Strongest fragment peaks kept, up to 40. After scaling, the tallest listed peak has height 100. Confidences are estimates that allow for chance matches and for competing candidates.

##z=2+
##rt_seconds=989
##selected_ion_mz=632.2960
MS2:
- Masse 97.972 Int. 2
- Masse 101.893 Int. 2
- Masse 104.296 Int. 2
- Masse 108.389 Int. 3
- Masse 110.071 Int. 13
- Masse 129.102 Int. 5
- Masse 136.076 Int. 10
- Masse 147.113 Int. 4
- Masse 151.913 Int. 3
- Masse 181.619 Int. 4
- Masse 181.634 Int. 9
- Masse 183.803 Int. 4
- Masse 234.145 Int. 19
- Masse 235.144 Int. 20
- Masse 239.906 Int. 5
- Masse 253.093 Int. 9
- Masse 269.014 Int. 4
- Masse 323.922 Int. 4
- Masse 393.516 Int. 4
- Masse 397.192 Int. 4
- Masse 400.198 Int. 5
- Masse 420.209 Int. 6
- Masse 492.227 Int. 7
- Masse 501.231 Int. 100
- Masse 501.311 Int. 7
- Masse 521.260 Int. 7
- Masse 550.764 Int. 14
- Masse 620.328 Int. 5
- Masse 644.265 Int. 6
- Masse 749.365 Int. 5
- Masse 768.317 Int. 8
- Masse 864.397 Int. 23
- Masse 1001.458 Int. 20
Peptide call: YVHDEVTGESK
Confidence: 0.99
PTMs: none | Formula: C54H82N14O21 | Backbone bonds with an ion: 9 of 10 | Neutral mass: 1262.577 Da | Termini: one end was not made by the enzyme | Residues the ladder does not order: G8-E9
Labelled peaks:
Imm-H 110.07
y1-H2O+ 129.10
Imm-Y 136.08
y1+ 147.11
y2+ 234.15
a2+ 235.14
int HD 253.09
b3+ 400.20
y4+ 420.21
y9-H2O++ 492.23
y9++ 501.23
y5+ 521.26
y10++ 550.76
y6+ 620.33
b5+ 644.27
y7+ 749.37
y8+ 864.40
y9+ 1001.46

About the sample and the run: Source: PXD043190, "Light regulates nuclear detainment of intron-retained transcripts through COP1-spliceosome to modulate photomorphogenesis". The biological material was derived from Arabidopsis thaliana. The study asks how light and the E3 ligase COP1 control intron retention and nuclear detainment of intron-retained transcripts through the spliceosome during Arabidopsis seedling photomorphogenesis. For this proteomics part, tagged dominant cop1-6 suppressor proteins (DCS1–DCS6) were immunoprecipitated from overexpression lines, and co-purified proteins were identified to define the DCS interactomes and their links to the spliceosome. Experimental condition: genotype: DCS1 overexpression (YFP tag); treatment: immunoprecipitation bait DCS1 (YFP tag). enzyme=trypsin. Spectra from Orbitrap Fusion, fragmentation method HCD.